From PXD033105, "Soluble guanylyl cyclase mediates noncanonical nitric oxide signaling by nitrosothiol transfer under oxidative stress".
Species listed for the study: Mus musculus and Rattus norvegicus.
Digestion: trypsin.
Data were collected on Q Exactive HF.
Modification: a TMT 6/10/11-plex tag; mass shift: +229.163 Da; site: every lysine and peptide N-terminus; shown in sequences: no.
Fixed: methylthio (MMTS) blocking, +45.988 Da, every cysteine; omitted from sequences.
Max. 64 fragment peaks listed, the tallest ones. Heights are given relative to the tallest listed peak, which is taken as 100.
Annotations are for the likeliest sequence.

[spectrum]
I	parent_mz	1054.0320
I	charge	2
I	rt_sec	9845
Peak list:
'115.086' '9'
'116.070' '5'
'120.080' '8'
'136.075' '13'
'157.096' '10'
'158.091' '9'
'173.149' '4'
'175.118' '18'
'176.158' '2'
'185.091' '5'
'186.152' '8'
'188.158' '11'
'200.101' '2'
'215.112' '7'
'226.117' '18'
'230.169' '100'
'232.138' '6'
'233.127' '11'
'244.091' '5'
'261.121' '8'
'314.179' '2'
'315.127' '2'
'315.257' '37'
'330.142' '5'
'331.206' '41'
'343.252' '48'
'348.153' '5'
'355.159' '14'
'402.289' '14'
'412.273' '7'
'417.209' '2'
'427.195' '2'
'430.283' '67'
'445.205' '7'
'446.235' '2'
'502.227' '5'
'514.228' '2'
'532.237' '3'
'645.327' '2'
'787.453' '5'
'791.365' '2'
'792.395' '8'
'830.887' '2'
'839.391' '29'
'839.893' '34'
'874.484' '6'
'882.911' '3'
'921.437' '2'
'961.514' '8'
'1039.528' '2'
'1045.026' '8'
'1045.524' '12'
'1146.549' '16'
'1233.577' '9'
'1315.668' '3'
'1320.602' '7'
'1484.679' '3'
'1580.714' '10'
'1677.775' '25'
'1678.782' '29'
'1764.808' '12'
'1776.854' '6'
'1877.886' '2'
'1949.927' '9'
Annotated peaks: 175.12: y_1; 232.14: y_2; 331.21: y_3; 446.24: y_4; 645.33: y_6; 792.40: y_7; 921.44: y_8; 1146.55: y_10; 1233.58: y_11; 1320.60: y_12; 1580.71: y_14; 1677.78: y_15; 839.39: y_15^2; 1764.81: y_16; 882.91: y_16^2; 343.25: b_1; 430.28: b_2; 787.45: b_5; 874.48: b_6; 961.51: b_7; 1315.67: b_10; 1776.85: b_14; 158.09: y_1-17; 215.11: y_2-17; 314.18: y_3-17; 412.27: b_2-18; 315.26: a_1; 402.29: a_2; 1045.03: precursor-18^2; 1045.52: precursor-17^2; 157.10: internal-VG; 185.09: internal-SP; 200.10: internal-AQ; 226.12: internal-PQ; 233.13: internal-PY-28; 244.09: internal-QD; 261.12: internal-PY; 315.13: internal-AQD; 330.14: internal-PYS-18; 348.15: internal-PYS; 355.16: internal-PQE; 445.21: internal-SPPY; 502.23: internal-PQEF; 532.24: internal-PPYSS; 120.08: Imm-F; 136.08: Imm-Y; 230.17: whole tag; 839.89: y_15^2 13C; 1678.78: y_15 13C
Top candidate: LSPPYSSPQEFAQDVGR (99%)
Mass error: -4.3 ppm